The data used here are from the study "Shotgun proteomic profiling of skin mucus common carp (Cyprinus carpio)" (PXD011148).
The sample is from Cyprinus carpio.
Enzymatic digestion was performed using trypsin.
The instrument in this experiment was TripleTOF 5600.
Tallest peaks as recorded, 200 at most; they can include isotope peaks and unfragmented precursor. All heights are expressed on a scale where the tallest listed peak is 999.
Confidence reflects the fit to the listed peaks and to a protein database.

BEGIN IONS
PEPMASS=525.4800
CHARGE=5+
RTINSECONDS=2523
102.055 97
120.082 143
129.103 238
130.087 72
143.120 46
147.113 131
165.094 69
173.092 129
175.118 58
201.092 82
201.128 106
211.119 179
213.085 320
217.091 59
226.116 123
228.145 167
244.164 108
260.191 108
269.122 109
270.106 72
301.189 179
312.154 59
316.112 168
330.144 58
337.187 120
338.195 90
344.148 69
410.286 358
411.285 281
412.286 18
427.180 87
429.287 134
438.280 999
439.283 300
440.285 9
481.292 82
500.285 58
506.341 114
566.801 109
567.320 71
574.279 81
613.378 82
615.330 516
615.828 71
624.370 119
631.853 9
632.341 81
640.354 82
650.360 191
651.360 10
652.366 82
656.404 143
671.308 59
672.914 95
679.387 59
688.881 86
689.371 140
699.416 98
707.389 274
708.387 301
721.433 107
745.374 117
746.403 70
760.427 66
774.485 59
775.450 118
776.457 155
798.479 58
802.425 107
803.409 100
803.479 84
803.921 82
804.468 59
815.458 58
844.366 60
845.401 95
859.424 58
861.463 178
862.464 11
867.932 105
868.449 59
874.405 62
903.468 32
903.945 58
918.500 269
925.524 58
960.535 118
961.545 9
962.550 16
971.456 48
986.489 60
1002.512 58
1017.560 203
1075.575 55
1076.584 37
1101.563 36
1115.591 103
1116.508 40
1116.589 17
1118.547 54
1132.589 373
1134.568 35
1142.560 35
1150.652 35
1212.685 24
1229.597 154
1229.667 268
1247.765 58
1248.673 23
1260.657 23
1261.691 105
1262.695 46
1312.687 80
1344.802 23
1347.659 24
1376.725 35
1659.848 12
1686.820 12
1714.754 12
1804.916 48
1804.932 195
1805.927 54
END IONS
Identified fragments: 147.113 y1+ +K | 260.191 y2+ +L | 760.427 y6+ | 861.463 y7+ +T | 960.535 y8+ +V | 1075.575 y9+ +D | 1132.589 y10+ +G | 566.801 y10++ | 802.425 y14++ | 228.145 b2+ +AR | 438.280 b4+ +PL | 650.360 b6+ +PD | 707.389 b7+ +G | 1248.673 b12+ | 746.403 b14++ +DK | 129.103 y1-H2O+ | 130.087 y1-NH3+ | 211.119 b2-NH3+ | 632.341 b6-H2O+ | 689.371 b7-H2O+ | 1118.547 b11-NH3+ | 410.286 a4+ | 679.387 a7+ | 270.106 internal PDG | 316.112 internal AED | 102.055 immonium E | 439.283 b4+ isotope | 440.285 b4+ 2nd isotope | 651.360 b6+ isotope | 862.464 y7+ isotope | 961.545 y8+ isotope | 1076.584 y9+ isotope
Proposed peptides:
- ARPLPDGLAEDIDKGDVTSRQELK, strong, 90%
Precursor error: +0.9 ppm
Matched intensity: 37%
Bond coverage: 13 of 23
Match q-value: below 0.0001
Measured neutral mass: 2622.364 Da
Stretches of unproven order: A1-R2, P3-L4, P5-D6, L8-E10, D11-I12, D13-K14, S19-E22